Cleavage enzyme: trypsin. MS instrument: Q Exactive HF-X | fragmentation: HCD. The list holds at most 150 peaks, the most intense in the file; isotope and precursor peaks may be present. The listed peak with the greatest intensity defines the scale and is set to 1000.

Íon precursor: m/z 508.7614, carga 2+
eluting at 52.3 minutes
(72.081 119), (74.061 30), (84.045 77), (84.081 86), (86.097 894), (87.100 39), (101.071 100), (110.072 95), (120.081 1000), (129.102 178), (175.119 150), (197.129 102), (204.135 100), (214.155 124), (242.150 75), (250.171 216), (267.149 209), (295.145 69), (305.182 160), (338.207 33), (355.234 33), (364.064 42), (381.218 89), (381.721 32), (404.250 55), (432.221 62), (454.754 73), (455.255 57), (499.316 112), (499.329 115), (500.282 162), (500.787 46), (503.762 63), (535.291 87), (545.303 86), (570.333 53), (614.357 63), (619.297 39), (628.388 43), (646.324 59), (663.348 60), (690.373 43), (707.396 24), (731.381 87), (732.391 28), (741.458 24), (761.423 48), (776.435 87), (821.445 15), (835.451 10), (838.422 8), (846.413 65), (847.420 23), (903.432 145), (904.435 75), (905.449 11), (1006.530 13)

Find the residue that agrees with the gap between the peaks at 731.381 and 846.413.
Delta = 115.032; match: aspartate (D) (residue mass 115.027).

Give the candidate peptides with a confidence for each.
IGDWLQER
How sure: 0.99

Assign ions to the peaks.
175.119 y(1)
432.221 y(3)
545.303 y(4)
731.381 y(5)
846.413 y(6)
903.432 y(7)
84.045 Imm-E-18
86.097 Imm-L/I
101.071 Imm-Q
87.100 Imm-L/I M+1
732.391 y(5) M+1
847.420 y(6) M+1
904.435 y(7) M+1
Probably co-isolated: QLLQMVTGK (2+), giving y(2) 204.135, b(2) 242.150, y(3) 305.182, b(3) 355.234, y(4) 404.250, y(5) 535.291, y(6) 663.348, y(7) 776.435